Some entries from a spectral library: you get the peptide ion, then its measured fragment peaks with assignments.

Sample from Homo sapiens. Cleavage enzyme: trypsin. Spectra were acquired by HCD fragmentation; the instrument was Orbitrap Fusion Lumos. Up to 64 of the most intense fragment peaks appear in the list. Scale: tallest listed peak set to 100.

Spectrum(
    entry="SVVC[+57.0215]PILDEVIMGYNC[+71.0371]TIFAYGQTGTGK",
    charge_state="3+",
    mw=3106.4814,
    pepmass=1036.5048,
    ions=[
    (159.113,15,"a2"),
    (178.196,4),
    (187.107,20,"b2"),
    (204.134,9,"y2"),
    (260.106,8,"internal-VC[+57.0215]"),
    (286.176,19,"b3"),
    (289.096,5,"internal-NC[+71.0371]"),
    (303.203,6),
    (305.182,8,"y3"),
    (335.135,4,"internal-GYN"),
    (344.145,4,"internal-DEV"),
    (347.137,4),
    (362.203,18,"y4"),
    (371.174,11,"internal-C[+57.0215]PI"),
    (372.134,5),
    (418.212,5,"a4"),
    (439.256,11,"internal-PILD"),
    (446.207,14,"b4"),
    (457.228,6,"internal-LDEV"),
    (463.251,23,"y5"),
    (466.176,5,"internal-MGYN"),
    (568.298,10,"internal-PILDE"),
    (591.308,6,"y6"),
    (599.285,5),
    (648.330,52,"y7"),
    (656.343,9,"b6"),
    (667.367,13,"internal-PILDEV"),
    (728.331,5),
    (751.420,4,"b7-H2O"),
    (769.426,10,"b7"),
    (780.448,9),
    (793.377,5,"y8-H2O"),
    (808.360,4),
    (811.395,54,"y8"),
    (827.395,13),
    (864.422,4,"y9-H2O"),
    (882.431,51,"y9"),
    (911.492,4),
    (926.464,8),
    (940.476,9),
    (995.487,7,"b9-H2O"),
    (1011.492,5,"y10-H2O"),
    (1012.490,6,"y10-H2O M+1"),
    (1013.495,18,"b9"),
    (1029.499,100,"y10"),
    (1039.531,5),
    (1094.556,9,"b10-H2O"),
    (1112.564,24,"b10"),
    (1128.546,4),
    (1142.582,27,"y11"),
    (1207.632,5,"b11-H2O"),
    (1208.625,5,"b11-H2O M+1"),
    (1225.644,18,"b11"),
    (1243.629,25,"y12"),
    (1294.624,4),
    (1356.682,6,"b12"),
    (1413.705,6,"b13"),
    (1414.713,6,"b13 M+1"),
    (1417.673,14,"y13"),
    (1531.710,12,"y14"),
    (1532.717,14,"y14 M+1"),
    (1751.795,11,"y16"),
    (1882.824,4),
    (1883.826,6)
]
)
Probability correct: 90%

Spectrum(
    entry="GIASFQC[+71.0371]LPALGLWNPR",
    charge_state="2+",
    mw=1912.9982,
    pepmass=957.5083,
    ions=[
    (159.076,2,"internal-AS"),
    (171.112,2,"b2"),
    (175.118,6,"y1"),
    (178.219,18),
    (183.150,2),
    (197.128,2),
    (200.139,3),
    (212.101,3,"internal-NP"),
    (227.102,2),
    (228.134,2),
    (242.150,6,"b3"),
    (243.134,2),
    (272.172,12,"y2"),
    (276.133,5,"internal-FQ"),
    (284.161,2),
    (311.172,5,"b4-H2O"),
    (329.180,3,"b4"),
    (332.652,2),
    (345.157,5,"internal-SFQ-H2O"),
    (363.166,3,"internal-SFQ"),
    (386.215,4,"y3"),
    (413.217,2),
    (434.202,2,"internal-ASFQ"),
    (458.240,5,"b5-H2O"),
    (461.200,2),
    (556.344,5),
    (572.296,6,"y4"),
    (628.340,3),
    (673.346,4),
    (685.380,3,"y5"),
    (687.363,3),
    (688.368,3),
    (689.363,2),
    (742.400,16,"y6"),
    (762.370,3),
    (776.351,3),
    (778.362,2,"b7"),
    (779.399,2),
    (830.438,3),
    (844.409,5),
    (851.420,3),
    (855.477,7,"y7"),
    (872.671,4),
    (886.428,4),
    (886.766,3),
    (911.474,2),
    (977.491,3),
    (984.496,3),
    (1006.541,3,"y9-NH3"),
    (1023.574,100,"y9"),
    (1048.510,3),
    (1136.654,21,"y10"),
    (1139.562,4),
    (1153.566,3),
    (1160.574,6),
    (1184.558,3),
    (1273.644,4),
    (1310.703,30,"y11"),
    (1421.747,3,"y12-NH3"),
    (1438.757,20,"y12"),
    (1465.739,3),
    (1585.828,5,"y13"),
    (1672.878,5,"y14"),
    (1686.836,3)
]
)
Probability correct: 90%

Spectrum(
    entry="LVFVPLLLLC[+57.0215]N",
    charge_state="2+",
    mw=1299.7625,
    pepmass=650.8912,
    ions=[
    (120.081,13,"immonium F"),
    (131.118,5),
    (133.043,22,"immonium C(cam)"),
    (133.061,29,"y1"),
    (147.113,5),
    (178.223,6),
    (183.149,5,"internal-PL-CO"),
    (185.165,33,"a2"),
    (211.144,11,"internal-PL"),
    (213.160,55,"b2"),
    (219.149,14,"internal-VF-CO"),
    (227.175,7,"internal-LL"),
    (231.042,4),
    (235.108,4),
    (244.093,9),
    (246.128,5,"internal-LC[+57.0215]-CO"),
    (247.144,6,"internal-VF"),
    (257.095,4),
    (258.110,5),
    (258.145,9),
    (259.039,5),
    (262.104,4),
    (274.122,31,"internal-LC[+57.0215]"),
    (275.081,15,"y2-H2O"),
    (276.065,15,"y2-NH3"),
    (276.156,24),
    (293.092,100,"y2"),
    (315.207,9),
    (324.228,38,"internal-PLL"),
    (330.167,6),
    (357.178,10),
    (359.029,5),
    (360.228,58,"b3"),
    (375.187,7),
    (387.207,9,"internal-LLC[+57.0215]"),
    (389.238,8),
    (406.175,26,"y3"),
    (409.319,10),
    (428.292,5),
    (431.303,10,"a4"),
    (437.313,42,"internal-PLLL"),
    (457.283,6,"internal-FVPL"),
    (459.296,8,"b4"),
    (476.268,6),
    (486.221,5),
    (504.230,9),
    (519.260,11,"y4"),
    (522.400,7),
    (536.380,8),
    (550.397,28,"internal-PLLLL"),
    (570.363,11),
    (632.331,15),
    (663.480,6),
    (669.432,6,"b6"),
    (683.447,22),
    (697.458,5),
    (710.424,8,"internal-PLLLLC[+57.0215]"),
    (762.545,6),
    (782.515,15,"b7"),
    (796.532,16),
    (825.459,4,"y7-NH3"),
    (842.478,30,"y7"),
    (895.598,13,"b8"),
    (909.614,6)
]
)
Probability correct: 99%